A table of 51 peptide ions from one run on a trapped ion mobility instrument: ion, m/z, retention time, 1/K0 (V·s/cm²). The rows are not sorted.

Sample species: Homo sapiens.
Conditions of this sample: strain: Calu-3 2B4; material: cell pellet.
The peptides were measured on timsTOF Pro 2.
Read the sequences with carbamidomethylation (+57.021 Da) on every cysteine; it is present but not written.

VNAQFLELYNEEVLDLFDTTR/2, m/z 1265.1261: 56.3 min, 1/K0 1.335
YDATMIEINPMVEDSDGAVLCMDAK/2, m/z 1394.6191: 49.9 min, 1/K0 1.407
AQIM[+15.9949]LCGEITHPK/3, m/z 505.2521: 25.2 min, 1/K0 0.787
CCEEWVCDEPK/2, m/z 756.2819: 24.8 min, 1/K0 1.039
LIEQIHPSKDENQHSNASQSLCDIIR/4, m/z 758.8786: 30.9 min, 1/K0 0.989
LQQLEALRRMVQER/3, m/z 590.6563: 34.8 min, 1/K0 0.858
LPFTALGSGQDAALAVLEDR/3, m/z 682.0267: 50.4 min, 1/K0 0.974
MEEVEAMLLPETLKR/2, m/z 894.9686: 42.0 min, 1/K0 1.182
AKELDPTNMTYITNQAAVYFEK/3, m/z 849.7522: 45.4 min, 1/K0 0.990
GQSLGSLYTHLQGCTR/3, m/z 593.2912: 31.3 min, 1/K0 0.844
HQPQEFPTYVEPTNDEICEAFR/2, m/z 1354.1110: 41.2 min, 1/K0 1.371
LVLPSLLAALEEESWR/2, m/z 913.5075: 56.5 min, 1/K0 1.153
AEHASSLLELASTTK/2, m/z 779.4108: 31.6 min, 1/K0 1.052
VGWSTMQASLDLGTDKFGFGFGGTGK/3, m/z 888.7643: 49.7 min, 1/K0 1.015
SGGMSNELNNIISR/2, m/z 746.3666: 36.5 min, 1/K0 1.034
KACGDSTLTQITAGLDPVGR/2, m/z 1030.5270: 39.6 min, 1/K0 1.206
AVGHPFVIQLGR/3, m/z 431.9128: 32.9 min, 1/K0 0.747
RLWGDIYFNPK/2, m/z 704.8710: 37.8 min, 1/K0 1.024
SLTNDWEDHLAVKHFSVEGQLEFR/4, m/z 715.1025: 41.7 min, 1/K0 0.937
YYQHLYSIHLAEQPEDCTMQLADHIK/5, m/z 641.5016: 38.8 min, 1/K0 0.971
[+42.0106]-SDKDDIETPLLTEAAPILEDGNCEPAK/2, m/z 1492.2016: 49.7 min, 1/K0 1.445
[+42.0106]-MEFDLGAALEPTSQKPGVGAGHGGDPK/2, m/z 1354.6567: 43.8 min, 1/K0 1.370
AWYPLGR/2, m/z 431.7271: 31.7 min, 1/K0 0.799
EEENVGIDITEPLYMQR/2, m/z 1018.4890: 44.4 min, 1/K0 1.175
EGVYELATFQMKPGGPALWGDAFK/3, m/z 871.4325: 49.8 min, 1/K0 1.007
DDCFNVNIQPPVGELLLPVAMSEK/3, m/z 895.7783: 55.3 min, 1/K0 0.988
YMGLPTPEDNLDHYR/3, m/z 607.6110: 37.4 min, 1/K0 0.881
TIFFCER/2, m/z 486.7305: 30.2 min, 1/K0 0.830
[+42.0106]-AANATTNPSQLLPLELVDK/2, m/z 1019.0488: 53.0 min, 1/K0 1.254
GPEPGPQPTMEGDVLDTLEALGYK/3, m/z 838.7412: 53.5 min, 1/K0 1.056
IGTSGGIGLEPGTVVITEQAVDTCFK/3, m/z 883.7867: 47.9 min, 1/K0 1.140
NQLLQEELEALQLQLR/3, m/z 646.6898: 52.3 min, 1/K0 0.915
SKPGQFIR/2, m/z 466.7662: 10.7 min, 1/K0 0.806
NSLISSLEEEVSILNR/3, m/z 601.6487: 53.2 min, 1/K0 0.868
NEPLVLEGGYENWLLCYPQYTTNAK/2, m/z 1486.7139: 51.6 min, 1/K0 1.447
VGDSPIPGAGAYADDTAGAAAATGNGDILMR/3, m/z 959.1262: 43.5 min, 1/K0 1.182
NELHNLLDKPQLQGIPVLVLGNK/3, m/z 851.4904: 46.2 min, 1/K0 1.026
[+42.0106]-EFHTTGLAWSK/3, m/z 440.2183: 26.9 min, 1/K0 0.760
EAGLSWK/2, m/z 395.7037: 21.8 min, 1/K0 0.729
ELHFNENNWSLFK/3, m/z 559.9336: 41.8 min, 1/K0 0.811
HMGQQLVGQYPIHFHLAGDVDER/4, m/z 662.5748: 37.1 min, 1/K0 0.928
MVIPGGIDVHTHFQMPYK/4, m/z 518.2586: 40.1 min, 1/K0 0.841
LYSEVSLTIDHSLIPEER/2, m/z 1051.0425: 42.7 min, 1/K0 1.308
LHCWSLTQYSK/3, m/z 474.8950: 26.4 min, 1/K0 0.757
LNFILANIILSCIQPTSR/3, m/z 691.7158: 56.9 min, 1/K0 0.908
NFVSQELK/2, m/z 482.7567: 24.1 min, 1/K0 0.854
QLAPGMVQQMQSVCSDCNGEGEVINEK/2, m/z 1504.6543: 38.7 min, 1/K0 1.429
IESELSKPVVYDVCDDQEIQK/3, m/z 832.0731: 34.7 min, 1/K0 1.005
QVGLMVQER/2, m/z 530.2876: 23.7 min, 1/K0 0.870
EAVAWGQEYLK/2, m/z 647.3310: 35.6 min, 1/K0 0.989
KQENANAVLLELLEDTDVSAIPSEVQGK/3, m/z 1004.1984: 53.0 min, 1/K0 1.081